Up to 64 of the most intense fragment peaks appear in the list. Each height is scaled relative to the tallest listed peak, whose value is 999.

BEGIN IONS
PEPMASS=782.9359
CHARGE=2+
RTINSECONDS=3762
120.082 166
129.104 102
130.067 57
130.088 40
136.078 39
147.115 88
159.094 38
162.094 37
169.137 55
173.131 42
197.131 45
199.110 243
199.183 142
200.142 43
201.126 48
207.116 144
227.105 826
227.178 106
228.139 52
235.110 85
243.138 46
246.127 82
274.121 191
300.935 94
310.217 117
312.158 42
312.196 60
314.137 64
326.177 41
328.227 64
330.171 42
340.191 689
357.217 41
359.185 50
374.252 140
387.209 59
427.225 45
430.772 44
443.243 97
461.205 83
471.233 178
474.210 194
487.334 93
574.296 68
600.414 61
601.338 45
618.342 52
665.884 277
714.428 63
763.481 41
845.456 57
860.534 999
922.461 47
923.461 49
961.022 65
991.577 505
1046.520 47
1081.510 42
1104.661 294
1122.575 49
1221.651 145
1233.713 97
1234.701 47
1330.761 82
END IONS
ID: FSPEIMPYLINLK [99%]
Modifications: none; Elemental formula: C75H117N15O19S; Monoisotopic mass: 1563.8371 Da; Error: +12.9 ppm; Backbone bonds with an ion: 9 of 12; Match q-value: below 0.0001; Order not shown by the fragments: F1-S2, I10-L12
Ion assignments: {"120.082": "imm(F)", "129.104": "y1-H2O+", "130.088": "y1-NH3+", "136.078": "imm(Y)", "147.115": "y1+", "207.116": "a2+", "235.110": "b2+", "314.137": "internal SPE", "340.191": "internal PEI", "357.217": "y3-NH3+", "427.225": "internal SPEI", "430.772": "y7++", "461.205": "b4+", "471.233": "internal PEIM", "487.334": "y4+", "574.296": "b5+", "600.414": "y5+", "601.338": "internal PYLIN", "665.884": "y11++", "714.428": "internal PYLINL", "763.481": "y6+", "860.534": "y7+", "991.577": "y8+", "1104.661": "y9+", "1233.713": "y10+", "1330.761": "y11+"}

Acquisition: Sample conditions: material: bacterial cells; medium: meat simulation medium; time: exponential growth phase. Digest: trypsin. The instrument in this experiment was Q Exactive HF-X; ions were fragmented by HCD.